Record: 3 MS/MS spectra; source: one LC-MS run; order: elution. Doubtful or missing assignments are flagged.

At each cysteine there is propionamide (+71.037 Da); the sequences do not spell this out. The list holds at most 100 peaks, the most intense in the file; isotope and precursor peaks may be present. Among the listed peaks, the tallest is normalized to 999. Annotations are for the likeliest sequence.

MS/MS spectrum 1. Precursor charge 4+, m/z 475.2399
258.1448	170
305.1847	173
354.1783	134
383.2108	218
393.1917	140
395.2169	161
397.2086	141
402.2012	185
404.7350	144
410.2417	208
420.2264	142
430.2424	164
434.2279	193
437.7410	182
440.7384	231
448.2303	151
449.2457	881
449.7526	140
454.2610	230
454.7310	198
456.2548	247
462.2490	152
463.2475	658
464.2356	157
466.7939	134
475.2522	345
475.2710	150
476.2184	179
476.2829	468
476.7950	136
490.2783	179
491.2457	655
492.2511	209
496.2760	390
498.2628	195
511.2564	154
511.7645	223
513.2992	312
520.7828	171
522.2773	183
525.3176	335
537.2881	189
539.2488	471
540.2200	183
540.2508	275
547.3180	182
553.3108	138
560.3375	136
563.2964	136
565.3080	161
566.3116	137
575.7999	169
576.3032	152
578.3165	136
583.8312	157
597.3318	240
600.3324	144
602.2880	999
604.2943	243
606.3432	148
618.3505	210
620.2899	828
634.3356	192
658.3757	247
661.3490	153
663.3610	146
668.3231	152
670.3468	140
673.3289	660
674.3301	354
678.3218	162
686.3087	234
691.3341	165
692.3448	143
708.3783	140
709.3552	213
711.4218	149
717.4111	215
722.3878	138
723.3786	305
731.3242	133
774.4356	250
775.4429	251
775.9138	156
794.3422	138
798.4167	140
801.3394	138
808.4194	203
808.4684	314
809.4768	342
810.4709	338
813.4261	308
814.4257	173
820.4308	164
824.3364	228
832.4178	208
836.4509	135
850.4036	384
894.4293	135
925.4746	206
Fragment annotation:
305.18 y3
434.23 y4
491.25 y5
620.29 y6
258.14 b2
925.47 b8
463.25 b8++
511.76 b9++
575.80 b10++
602.29 y6-H2O
731.32 y7-NH3
722.39 b6-NH3
454.73 b8-NH3++
354.18 PQQ internal
492.25 y5 iso1
576.30 b10++ iso1
Best match: KEDLRPS(fo)APQQEGEASK (0.35) or (fo)-KEDLRPSAPQQEGEASK (0.25) or K(fo)EDLRPSAPQQEGEASK (0.15)

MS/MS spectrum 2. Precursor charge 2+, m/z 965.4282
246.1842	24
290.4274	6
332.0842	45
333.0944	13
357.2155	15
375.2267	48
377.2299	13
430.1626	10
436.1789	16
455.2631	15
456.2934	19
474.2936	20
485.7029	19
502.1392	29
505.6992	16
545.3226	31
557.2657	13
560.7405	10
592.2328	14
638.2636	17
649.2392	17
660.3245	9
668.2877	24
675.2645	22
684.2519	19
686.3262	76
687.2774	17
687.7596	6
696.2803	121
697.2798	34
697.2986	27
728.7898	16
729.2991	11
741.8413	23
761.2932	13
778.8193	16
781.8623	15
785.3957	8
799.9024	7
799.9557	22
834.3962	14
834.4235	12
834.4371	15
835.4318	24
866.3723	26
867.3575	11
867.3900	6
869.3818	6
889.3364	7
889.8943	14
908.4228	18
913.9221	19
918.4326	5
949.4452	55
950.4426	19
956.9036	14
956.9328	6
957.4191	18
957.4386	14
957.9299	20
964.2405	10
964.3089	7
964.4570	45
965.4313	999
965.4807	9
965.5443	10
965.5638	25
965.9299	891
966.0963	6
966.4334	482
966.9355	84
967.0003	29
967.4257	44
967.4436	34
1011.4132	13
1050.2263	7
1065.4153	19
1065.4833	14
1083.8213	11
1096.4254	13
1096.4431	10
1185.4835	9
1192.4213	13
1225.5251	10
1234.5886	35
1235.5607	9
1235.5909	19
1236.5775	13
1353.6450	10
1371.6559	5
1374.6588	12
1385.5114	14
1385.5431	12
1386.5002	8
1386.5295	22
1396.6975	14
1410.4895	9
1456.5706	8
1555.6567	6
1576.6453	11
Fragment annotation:
246.18 y2
375.23 y3
474.29 y4
545.32 y5
834.42 y8
949.45 y9
1234.59 y12
1371.66 y13
686.33 y13++
799.90 y15++
696.28 b5
866.37 b7
1096.44 b9
592.23 b10++
1385.54 b12
1456.57 b13
728.79 b13++
1555.66 b14
357.22 y3-H2O
1353.65 y13-H2O
741.84 y14-NH3++
684.25 b12-H2O++
668.29 a5
956.90 p-NH3++
965.43 p++
697.28 b5 iso1
950.44 y9 iso1
1235.59 y12 iso1
Best match: (fo)-CEVQHGIDDSSDAVEVK (0.75)

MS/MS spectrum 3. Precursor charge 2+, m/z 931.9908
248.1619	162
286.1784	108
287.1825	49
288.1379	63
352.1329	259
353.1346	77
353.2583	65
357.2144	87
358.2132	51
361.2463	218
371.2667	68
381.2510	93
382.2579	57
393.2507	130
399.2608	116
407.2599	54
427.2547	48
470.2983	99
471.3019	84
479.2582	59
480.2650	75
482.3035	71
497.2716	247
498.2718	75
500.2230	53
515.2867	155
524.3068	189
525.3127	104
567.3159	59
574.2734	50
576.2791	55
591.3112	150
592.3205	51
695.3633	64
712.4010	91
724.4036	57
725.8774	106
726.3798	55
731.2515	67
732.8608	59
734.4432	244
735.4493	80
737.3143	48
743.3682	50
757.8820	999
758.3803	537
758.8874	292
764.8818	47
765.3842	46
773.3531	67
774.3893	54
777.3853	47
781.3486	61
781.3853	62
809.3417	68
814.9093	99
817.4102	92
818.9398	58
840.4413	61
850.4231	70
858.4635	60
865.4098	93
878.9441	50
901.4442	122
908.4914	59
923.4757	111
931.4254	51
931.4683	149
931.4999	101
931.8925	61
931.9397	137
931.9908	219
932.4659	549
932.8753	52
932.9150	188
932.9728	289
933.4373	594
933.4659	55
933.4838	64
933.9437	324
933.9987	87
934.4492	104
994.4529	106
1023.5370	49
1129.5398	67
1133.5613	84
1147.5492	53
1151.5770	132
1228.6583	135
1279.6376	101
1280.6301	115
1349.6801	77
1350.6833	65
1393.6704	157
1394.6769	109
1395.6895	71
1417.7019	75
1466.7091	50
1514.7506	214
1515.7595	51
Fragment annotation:
248.16 y2
361.25 y3
524.31 y4
734.44 y6
908.49 y7
1151.58 y9
1279.64 y10
1393.67 y11
732.86 y12++
286.18 b3
399.26 b4
470.30 b5
712.40 b7
1129.54 b10
1133.56 y9-H2O
381.25 b4-H2O
567.32 b6-NH3
695.36 b7-NH3
371.27 a4
923.48 p-NH3++
931.99 p++
287.18 b3 iso1
525.31 y4 iso1
735.45 y6 iso1
1280.63 y10 iso1
1394.68 y11 iso1
1395.69 y11 iso2
Best match: AITIANQT(fo)NCPLYITK (0.90)

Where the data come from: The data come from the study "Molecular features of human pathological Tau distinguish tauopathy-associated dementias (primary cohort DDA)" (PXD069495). Sample source (organism): Homo sapiens. Sample details: material: cerebral cortex; clinical group: chronic traumatic encephalopathy; extract: sarkosyl-insoluble fraction. Proteolytic enzyme: trypsin. Measured on timsTOF Pro.